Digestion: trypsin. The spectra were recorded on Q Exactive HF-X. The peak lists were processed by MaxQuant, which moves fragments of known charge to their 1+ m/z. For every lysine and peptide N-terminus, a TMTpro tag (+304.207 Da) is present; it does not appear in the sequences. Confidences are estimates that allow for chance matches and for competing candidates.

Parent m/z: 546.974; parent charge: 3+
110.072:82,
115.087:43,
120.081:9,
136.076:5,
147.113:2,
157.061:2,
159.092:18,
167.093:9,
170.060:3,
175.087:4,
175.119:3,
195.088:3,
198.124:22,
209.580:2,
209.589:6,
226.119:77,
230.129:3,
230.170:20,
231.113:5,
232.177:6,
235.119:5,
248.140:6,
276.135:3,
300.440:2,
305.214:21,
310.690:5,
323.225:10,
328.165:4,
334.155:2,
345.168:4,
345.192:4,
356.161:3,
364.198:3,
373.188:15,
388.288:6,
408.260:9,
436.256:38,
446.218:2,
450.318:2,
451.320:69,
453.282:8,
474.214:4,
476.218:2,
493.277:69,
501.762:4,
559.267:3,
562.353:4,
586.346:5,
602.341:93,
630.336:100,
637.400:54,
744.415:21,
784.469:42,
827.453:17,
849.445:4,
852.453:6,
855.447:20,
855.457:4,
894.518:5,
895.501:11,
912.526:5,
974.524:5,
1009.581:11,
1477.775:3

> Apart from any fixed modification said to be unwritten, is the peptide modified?
Nope.

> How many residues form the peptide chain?
Residue count: 8.

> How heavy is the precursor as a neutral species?
Using (m/z − 1.00728) × 3, the mass is 1637.900 Da.

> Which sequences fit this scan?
{"MGHPQFWK": "firm, 99%"}

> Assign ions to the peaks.
imm(H) at 110.07, imm(F) at 120.08, imm(W) at 159.09, int. GH-CO at 167.09, int. GH at 195.09, int. PQ-CO at 198.12, int. PQ at 226.12, int. HP at 235.12, int. QF-CO at 248.14, int. QF at 276.14, whole tag at 305.21, y2-NH3²⁺ at 310.69, int. FW at 334.16, b4²⁺ at 364.20, int. PQF at 373.19, a1 at 408.26, b1 at 436.26, y1 at 451.32, b2 at 493.28, b6²⁺ at 501.76, int. PQFW at 559.27, b3 at 630.34, y2 at 637.40, y3 at 784.47, a5 at 827.45, b5 at 855.45, y4-H2O at 894.52, y4-NH3 at 895.50, y4 at 912.53, y5 at 1009.58

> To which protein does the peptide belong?
D-glutamate cyclase, mitochondrial (DGLUCY, Q7Z3D6), residues 87 to 94.

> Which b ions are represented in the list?
b1, b2, b3, b4, b5 and b6.

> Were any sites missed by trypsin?
Zero missed sites.

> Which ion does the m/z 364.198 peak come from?
At m/z 364.198 the ion is b4²⁺, which denotes the first 4 residues (MGHP), charge 2+.